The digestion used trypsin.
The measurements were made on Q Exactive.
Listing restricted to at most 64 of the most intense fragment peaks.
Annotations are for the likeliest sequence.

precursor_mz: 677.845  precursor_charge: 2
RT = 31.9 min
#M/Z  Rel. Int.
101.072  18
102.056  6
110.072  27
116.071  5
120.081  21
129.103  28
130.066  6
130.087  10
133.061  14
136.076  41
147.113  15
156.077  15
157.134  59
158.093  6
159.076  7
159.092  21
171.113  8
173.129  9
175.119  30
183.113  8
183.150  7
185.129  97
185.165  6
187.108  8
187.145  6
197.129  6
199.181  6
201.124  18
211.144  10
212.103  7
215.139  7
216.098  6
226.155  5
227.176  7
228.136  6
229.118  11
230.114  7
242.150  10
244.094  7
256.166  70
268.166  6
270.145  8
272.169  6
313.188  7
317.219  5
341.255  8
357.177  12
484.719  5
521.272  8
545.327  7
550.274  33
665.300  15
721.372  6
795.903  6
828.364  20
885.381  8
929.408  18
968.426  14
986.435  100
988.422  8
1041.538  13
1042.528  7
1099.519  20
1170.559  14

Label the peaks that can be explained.
175.12 = y1, 550.27 = y4, 665.30 = y5, 828.36 = y6, 929.41 = y7, 986.44 = y8, 1099.52 = y9, 1170.56 = y10, 185.13 = b2, 256.17 = b3, 158.09 = y1-17, 968.43 = y8-18, 484.72 = y8-18^2+, 157.13 = a2, 159.08 = internal GT, 171.11 = internal IG, 242.15 = internal AIG, 313.19 = internal AAIG, 120.08 = immonium F, 136.08 = immonium Y

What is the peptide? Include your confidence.
LAAIGTYDNFNR (confidence 99%)